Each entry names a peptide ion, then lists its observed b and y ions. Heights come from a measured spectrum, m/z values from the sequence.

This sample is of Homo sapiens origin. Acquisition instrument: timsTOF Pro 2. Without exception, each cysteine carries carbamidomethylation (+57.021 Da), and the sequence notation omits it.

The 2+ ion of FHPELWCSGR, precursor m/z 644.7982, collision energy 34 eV
285.13: 83 (b2)
665.28: 50 (y5)
778.37: 48 (y6)
907.41: 37 (y7)
1004.46: 100 (y8)
1141.52: 66 (y9)

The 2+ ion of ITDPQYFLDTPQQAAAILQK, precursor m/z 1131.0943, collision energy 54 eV
275.17: 37 (y2)
388.26: 65 (y3)
427.22: 78 (b4)
501.34: 53 (y4)
555.28: 73 (b5)
572.38: 67 (y5)
643.41: 72 (y6)
714.45: 61 (y7)
718.34: 58 (b6)
842.51: 51 (y8)
865.41: 54 (b7)
978.49: 47 (b8)
1067.62: 100 (y10)
1168.67: 95 (y11)
1194.57: 41 (b10)
1283.70: 20 (y12)
1396.78: 51 (y13)
1543.85: 5 (y14)

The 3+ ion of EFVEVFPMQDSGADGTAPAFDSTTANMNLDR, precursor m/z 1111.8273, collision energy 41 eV
277.12: 100 (b2)
290.15: 5 (y2)
403.23: 34 (y3)
505.23: 79 (b4)
517.27: 32 (y4)
604.30: 85 (b5)
619.28: 66 (y11(2+))
648.31: 59 (y5)
751.37: 35 (b6)
762.36: 38 (y6)
776.86: 61 (y14(2+))
812.38: 52 (y15(2+))
833.39: 31 (y7)
891.41: 44 (y17(2+))
934.44: 41 (y8)
979.46: 22 (b8)
1035.49: 81 (y9)
1056.47: 44 (y21(2+))
1107.52: 36 (b9)
1122.52: 52 (y10)
1237.55: 39 (y11)
1292.06: 35 (y25(2+))
1365.59: 47 (y26(2+))
1366.60: 36 (b12)
1384.62: 29 (y12)
1552.71: 24 (y14)

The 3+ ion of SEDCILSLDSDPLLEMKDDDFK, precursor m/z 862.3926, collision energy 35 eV
492.14: 69 (b4)
524.24: 63 (y4)
605.22: 91 (b5)
675.83: 59 (y11(2+))
718.31: 69 (b6)
733.35: 57 (y12(2+))
767.36: 31 (y6)
805.34: 32 (b7)
834.38: 54 (y14(2+))
898.40: 38 (y7)
934.44: 49 (y16(2+))
990.98: 100 (y17(2+))

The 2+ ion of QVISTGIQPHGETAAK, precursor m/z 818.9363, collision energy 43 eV
390.23: 100 (y4)
576.30: 92 (y6)
810.41: 62 (y8)
1108.57: 29 (y11)
1296.65: 15 (y13)

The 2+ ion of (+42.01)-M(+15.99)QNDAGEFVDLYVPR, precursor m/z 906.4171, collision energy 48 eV
272.17: 34 (y2)
371.24: 50 (y3)
432.15: 37 (b3)
534.30: 38 (y4)
547.18: 81 (b4)
618.22: 52 (b5)
647.39: 65 (y5)
675.24: 47 (b6)
762.41: 67 (y6)
804.28: 27 (b7)
861.48: 23 (y7)
951.35: 41 (b8)
1008.55: 33 (y8)
1137.59: 38 (y9)
1194.62: 37 (y10)
1265.65: 100 (y11)
1380.68: 30 (y12)

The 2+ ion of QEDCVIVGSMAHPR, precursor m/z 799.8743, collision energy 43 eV
272.17: 83 (y2)
373.14: 96 (b3)
533.17: 100 (b4)
611.31: 72 (y5)
632.23: 43 (b5)
698.34: 67 (y6)
745.32: 83 (b6)
755.36: 80 (y7)
854.43: 95 (y8)
967.51: 61 (y9)
988.44: 40 (b9)
1066.58: 72 (y10)
1226.61: 15 (y11)